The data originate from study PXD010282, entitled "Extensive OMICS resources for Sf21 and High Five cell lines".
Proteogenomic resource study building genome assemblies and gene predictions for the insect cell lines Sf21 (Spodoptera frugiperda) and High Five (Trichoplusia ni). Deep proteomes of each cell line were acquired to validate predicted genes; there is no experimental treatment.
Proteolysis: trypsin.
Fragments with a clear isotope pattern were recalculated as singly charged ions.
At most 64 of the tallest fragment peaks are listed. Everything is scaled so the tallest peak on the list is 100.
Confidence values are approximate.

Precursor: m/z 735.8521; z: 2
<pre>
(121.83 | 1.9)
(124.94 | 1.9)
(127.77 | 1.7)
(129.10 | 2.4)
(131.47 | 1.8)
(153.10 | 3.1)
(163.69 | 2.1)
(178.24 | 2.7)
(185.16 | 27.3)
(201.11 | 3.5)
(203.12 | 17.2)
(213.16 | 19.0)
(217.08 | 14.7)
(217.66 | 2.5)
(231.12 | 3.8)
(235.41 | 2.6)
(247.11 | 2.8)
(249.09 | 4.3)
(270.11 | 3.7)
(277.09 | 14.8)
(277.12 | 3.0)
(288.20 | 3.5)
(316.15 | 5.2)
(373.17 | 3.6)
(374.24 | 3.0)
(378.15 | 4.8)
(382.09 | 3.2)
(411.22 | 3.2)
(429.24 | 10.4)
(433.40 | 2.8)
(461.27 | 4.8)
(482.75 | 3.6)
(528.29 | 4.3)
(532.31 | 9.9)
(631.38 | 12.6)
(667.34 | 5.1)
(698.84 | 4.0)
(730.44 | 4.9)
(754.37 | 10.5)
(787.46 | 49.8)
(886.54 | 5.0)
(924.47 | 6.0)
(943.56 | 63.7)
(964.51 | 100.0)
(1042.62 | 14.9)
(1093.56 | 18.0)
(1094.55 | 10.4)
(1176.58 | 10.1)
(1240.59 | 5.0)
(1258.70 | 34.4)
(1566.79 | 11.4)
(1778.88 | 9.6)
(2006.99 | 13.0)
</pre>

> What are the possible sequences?
MVM(+15.99)EPLSYSELR, 98%

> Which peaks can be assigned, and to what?
y2	288.20
y5	667.34
y6	754.37
y8	964.51
y8++	482.75
y9	1093.56
y10	1240.59
b2	231.12
b3	378.15
a2	203.12

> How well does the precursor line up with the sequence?
Calc. m/z 735.8520, error +0.1 ppm.

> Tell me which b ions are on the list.
b2 and b3.

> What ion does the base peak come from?
The peak at m/z 964.51 is y8: the last 8 residues (PLSYSELR), charge 1+.